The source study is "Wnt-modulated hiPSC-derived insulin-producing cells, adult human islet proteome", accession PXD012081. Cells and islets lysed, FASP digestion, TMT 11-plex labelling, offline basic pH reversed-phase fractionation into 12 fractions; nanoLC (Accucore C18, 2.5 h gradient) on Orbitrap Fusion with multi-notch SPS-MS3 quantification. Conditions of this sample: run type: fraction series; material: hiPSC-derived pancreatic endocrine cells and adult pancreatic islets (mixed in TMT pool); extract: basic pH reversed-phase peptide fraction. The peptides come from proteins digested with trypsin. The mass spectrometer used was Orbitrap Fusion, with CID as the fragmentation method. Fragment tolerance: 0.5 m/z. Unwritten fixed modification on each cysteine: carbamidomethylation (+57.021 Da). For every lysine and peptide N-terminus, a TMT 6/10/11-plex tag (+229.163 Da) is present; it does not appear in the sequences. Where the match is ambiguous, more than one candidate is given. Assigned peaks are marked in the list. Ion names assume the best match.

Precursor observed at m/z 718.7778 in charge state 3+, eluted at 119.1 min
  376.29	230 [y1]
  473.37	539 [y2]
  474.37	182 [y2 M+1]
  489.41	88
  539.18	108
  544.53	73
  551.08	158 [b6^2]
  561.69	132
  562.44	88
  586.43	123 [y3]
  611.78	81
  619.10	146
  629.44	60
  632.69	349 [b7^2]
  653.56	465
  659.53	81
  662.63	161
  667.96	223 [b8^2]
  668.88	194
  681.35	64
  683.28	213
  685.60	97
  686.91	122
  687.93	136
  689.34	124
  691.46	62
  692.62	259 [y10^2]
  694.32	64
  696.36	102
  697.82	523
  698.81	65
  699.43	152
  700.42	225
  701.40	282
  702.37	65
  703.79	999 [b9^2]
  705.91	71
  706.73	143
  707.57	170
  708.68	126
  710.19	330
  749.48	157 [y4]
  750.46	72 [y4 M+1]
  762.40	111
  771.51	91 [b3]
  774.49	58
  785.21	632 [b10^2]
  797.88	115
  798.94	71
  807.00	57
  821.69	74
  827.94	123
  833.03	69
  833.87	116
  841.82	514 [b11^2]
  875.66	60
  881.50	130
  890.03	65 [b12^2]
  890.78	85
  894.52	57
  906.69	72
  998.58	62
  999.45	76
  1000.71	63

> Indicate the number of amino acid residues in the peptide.
Number of residues: 13.

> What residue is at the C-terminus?
That is lysine (K).

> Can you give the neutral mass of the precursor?
Computed: 2153.312 Da. Method: (m/z − 1.00728) × 3.

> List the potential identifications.
KAIETVYAAYLPK
Confidence: almost certain

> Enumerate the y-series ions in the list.
y1, y2, y3, y4 and y10.

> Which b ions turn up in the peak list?
b3, b6, b7, b8, b9, b10, b11 and b12.